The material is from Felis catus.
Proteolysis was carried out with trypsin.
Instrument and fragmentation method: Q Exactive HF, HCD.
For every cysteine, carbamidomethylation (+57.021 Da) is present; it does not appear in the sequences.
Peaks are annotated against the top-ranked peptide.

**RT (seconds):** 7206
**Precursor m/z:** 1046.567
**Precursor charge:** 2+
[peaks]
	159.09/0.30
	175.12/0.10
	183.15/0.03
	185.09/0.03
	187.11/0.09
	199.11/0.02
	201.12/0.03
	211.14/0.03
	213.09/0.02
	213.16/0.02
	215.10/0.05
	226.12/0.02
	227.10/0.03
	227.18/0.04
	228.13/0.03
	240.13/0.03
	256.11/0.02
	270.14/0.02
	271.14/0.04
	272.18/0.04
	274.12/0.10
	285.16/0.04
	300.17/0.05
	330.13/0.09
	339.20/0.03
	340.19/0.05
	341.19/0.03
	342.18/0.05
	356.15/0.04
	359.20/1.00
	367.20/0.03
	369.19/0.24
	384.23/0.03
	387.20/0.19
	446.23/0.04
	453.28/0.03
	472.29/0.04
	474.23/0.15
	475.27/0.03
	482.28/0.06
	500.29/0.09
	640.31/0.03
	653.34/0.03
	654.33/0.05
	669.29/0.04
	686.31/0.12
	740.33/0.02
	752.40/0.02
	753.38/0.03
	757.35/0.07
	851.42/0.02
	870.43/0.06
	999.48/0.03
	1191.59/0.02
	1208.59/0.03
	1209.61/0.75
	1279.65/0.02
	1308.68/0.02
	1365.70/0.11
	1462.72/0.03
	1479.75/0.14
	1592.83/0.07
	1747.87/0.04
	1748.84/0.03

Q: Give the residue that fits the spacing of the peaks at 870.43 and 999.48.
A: The step is 129.05; glutamate (E) has residue mass 129.04 and matches it.

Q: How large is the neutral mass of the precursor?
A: Subtract 1.00728 from the m/z and multiply the result by 2: 2091.119 Da.

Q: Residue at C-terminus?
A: Residue: arginine (R).

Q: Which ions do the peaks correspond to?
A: 359.20 [y3+] | 1209.61 [y11+] | 159.09 [imm W] | 369.19 [b3-H2O+] | 387.20 [b3+] | 474.23 [y4+] | 1479.75 [y14+] | 686.31 [y6+] | 1365.70 [y13+] | 175.12 [y1+] | 274.12 [int(SW)] | 500.29 [b4+] | 757.35 [y7+] | 1592.83 [y15+] | 870.43 [y8+] | 482.28 [b4-H2O+] | 340.19 [int(PIE)] | 342.18 [y3-NH3+] | 300.17 [int(WL)] | 272.18 [int(WL-CO)] | 472.29 [a4+] | 285.16 [int(LNG)] | 227.18 [int(LL)] | 271.14 [int(NGV)] | 669.29 [y6-NH3+] | 228.13 [int(LN)] | 999.48 [y9+] | 183.15 [int(PI-CO)] | 384.23 [int(LNGV)] | 211.14 [int(PI)] | 185.09 [int(PS)] | 1462.72 [y14-NH3+] | 201.12 [b2+] | 1308.68 [y12+] | 256.11 [int(SW-H2O)] | 740.33 [y7-NH3+] | 213.09 [int(PD)]

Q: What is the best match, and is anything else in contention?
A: ISWLLNGVPIEIAPDDPSR
P(correct): 0.99